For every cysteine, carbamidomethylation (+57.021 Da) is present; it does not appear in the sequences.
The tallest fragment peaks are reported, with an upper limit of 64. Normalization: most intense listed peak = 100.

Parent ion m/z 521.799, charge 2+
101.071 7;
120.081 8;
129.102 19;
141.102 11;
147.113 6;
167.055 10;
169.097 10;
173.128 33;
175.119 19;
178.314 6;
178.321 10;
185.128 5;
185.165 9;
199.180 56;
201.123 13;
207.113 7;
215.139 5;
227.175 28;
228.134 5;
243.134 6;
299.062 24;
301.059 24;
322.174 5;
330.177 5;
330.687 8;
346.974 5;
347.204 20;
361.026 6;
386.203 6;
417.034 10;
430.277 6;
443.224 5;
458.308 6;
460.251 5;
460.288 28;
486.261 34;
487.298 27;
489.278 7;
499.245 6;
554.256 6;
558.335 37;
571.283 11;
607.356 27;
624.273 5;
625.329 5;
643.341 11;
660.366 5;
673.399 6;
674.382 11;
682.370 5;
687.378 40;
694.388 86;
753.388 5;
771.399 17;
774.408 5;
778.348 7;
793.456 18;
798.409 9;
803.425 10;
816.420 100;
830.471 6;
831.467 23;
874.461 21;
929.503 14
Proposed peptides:
- LLEEAGGVVR | 99%
Molecular formula: C45H79N13O15
Calculated monoisotopic mass: 1041.5819 Da
Share of listed intensity explained: 34%
Bond coverage: 7 of 9
Neutral mass: 1041.583 Da
Order taken from the database: G7-V9
Fragment ions: 175.119: y1+, 199.180: a2+, 227.175: b2+, 430.277: y4+, 487.298: y5+, 558.335: y6+, 687.378: y7+, 798.409: y8-H2O+, 816.420: y8+, 929.503: y9+

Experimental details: Sample conditions: organism: Homo sapiens; method: Orbitrap Fusion Lumos, trypsin digest, EThcD. The protease here was trypsin. Fragmented using HCD.